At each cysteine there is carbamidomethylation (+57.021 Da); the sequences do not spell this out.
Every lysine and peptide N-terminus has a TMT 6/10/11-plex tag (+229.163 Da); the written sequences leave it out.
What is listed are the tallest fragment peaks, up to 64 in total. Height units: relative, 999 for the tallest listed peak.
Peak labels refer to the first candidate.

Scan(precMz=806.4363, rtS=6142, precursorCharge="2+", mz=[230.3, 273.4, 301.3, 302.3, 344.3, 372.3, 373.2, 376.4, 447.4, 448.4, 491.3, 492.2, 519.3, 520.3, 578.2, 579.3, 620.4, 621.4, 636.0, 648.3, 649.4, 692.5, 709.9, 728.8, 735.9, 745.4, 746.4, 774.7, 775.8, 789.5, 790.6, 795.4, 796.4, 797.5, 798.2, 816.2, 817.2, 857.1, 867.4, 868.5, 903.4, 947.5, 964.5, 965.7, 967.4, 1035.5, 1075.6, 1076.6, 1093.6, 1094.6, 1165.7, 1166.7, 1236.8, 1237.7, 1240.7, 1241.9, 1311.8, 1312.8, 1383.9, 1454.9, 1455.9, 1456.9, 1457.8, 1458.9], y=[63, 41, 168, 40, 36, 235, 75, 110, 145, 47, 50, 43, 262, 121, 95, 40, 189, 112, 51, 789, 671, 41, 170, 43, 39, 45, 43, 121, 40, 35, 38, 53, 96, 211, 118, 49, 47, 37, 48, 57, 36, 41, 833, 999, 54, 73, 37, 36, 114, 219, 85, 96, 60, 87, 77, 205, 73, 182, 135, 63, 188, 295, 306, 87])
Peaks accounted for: {"376.4": "y1+ +K", "447.4": "y2+ +A", "578.2": "y3+ +M", "796.4": "y5+ +SM", "867.4": "y6+ +A", "964.5": "y7+ +P", "1093.6": "y8+ +E", "1240.7": "y9+ +F", "1311.8": "y10+ +A", "301.3": "b1+ +A", "372.3": "b2+ +A", "519.3": "b3+ +F", "648.3": "b4+ +E", "745.4": "b5+ +P", "903.4": "b7+ +AS", "1165.7": "b9+ +MM", "1236.8": "b10+ +A", "692.5": "y4-NH3+", "947.5": "y7-NH3+", "1075.6": "y8-H2O+", "273.4": "a1+", "344.3": "a2+", "491.3": "a3+", "620.4": "a4+", "797.5": "parent-H2O++", "373.2": "b2+ M+1", "448.4": "y2+ M+1", "520.3": "b3+ M+1", "579.3": "y3+ M+1"}
Best candidate: AAFEPASMMAK [99%]
Formula: C66[13C]8H120N14[15N]2O19S2; Theoretical neutral mass: 1610.8566 Da; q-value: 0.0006; Protein match: Tubulin alpha chain (PAPYR_3322, A0ABQ8UMB2); Organism: Paratrimastix pyriformis; Specificity: one end was not made by the enzyme; Stretches of unproven order: none

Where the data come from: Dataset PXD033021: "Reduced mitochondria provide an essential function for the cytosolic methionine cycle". Biological source: Paratrimastix pyriformis. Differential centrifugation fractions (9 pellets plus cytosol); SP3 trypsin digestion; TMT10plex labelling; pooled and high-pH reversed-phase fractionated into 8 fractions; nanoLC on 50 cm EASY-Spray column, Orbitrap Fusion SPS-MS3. Protein cleavage by trypsin. Spectra were recorded on Orbitrap Fusion using CID fragmentation. Fragment tolerance: 0.5 m/z.